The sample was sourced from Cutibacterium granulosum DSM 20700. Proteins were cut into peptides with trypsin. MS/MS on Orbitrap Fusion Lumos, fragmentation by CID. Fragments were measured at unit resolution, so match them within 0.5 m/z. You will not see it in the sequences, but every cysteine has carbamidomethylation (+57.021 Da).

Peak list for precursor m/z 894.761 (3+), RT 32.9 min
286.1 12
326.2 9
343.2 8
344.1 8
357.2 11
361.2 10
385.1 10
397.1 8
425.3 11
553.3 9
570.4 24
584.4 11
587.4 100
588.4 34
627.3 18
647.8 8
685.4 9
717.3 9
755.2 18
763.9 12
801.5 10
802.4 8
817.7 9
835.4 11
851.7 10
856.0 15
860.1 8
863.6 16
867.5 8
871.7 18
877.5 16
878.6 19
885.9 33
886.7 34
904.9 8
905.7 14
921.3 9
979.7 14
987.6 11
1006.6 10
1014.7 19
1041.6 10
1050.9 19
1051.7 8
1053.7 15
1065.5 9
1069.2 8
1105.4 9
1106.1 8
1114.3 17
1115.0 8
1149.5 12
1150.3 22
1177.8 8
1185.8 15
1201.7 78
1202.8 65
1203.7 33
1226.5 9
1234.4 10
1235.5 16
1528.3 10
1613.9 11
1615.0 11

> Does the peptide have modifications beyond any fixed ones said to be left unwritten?
No, nothing to report.

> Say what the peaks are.
361.2 → y3 +KDV
863.6 → y8
1065.5 → y10 +TT
763.9 → y14^2
1014.7 → y19^2
1114.3 → y21^2 +QA
1149.5 → y22^2 +A
1234.4 → y24^2 +VA
385.1 → b4
584.4 → b6 +AQ
1041.6 → b11
860.1 → b17^2
1053.7 → b21^2
343.2 → y3-18
344.1 → y3-17
286.1 → a3
357.2 → a4
627.3 → a7
856.0 → b25^3 or y25-18^3

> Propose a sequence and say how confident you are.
{"VDVAAQAASEVDRPAHTTGNDTDKDV": "99%"}

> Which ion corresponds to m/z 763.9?
The peak at m/z 763.9 is y14^2: the last 14 residues (RPAHTTGNDTDKDV), charge 2+.

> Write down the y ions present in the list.
y3, y8, y10, y14, y19, y21, y22 and y24.